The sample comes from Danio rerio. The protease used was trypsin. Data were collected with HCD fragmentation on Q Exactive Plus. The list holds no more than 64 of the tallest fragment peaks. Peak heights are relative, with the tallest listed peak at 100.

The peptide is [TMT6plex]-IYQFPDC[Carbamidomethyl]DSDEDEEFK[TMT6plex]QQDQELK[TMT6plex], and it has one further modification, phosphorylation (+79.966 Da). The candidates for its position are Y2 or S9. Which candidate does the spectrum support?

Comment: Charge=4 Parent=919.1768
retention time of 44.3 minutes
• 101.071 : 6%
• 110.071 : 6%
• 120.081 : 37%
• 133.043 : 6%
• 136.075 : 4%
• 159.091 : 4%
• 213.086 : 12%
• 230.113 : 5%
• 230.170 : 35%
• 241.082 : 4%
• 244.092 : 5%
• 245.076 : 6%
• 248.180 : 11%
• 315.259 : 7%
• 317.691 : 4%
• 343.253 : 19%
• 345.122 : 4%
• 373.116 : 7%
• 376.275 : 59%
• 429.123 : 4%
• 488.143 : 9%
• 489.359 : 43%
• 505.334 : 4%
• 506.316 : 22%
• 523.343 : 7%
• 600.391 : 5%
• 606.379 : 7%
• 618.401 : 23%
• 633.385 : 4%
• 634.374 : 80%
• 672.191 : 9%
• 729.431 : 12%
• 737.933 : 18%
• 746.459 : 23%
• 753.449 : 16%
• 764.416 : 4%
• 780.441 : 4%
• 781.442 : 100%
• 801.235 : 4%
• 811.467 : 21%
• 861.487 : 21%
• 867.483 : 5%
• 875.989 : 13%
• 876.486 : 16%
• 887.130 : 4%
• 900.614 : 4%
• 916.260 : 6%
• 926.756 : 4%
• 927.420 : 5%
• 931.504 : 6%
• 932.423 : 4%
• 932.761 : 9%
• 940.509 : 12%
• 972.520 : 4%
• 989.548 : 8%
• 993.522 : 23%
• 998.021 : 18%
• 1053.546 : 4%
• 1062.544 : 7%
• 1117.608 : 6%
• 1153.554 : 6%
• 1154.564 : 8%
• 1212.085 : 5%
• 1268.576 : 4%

The answer is S9, corresponding to [TMT6plex]-IYQFPDC[Carbamidomethyl]DS[Phospho]DEDEEFK[TMT6plex]QQDQELK[TMT6plex]. The evidence from b3+ at 634.374, b4+ at 781.442 and b6+ at 993.522 fits S9 and not Y2.

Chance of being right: 99%
Peak assignments: 101.07 is Imm-Q | 120.08 is Imm-F | 133.04 is Imm-C(cam) | 136.08 is Imm-Y | 213.09 is PD internal | 230.17 is intact tag | 244.09 is QD internal | 245.08 is DE internal | 315.26 is a1+ | 343.25 is b1+ | 373.12 is PDC[Carbamidomethyl] internal | 376.28 is y1+ | 488.14 is PDC[Carbamidomethyl]D internal | 489.36 is y2+ | 505.33 is FK[TMT6plex] internal | 506.32 is b2+ | 600.39 is y3-H2O+ | 606.38 is a3+ | 618.40 is y3+ | 634.37 is b3+ | 729.43 is y4-NH3+ | 737.93 is y8++ | 746.46 is y4+ | 753.45 is a4+ | 764.42 is b4-NH3+ | 781.44 is b4+ | 811.47 is y9++ | 861.49 is y5+ | 867.48 is y10-NH3++ | 875.99 is y10++ | 876.49 is y10++ isotope | 931.50 is y11-H2O++ | 940.51 is y11++ | 972.52 is y6-NH3+ | 989.55 is y6+ | 993.52 is b6+ | 998.02 is y12++ | 1053.55 is y13-H2O++ | 1062.54 is y13++ | 1117.61 is y7+ | 1153.55 is b7+ | 1154.56 is y15-H3PO4++ | 1212.09 is y16-H3PO4++ | 1268.58 is b8+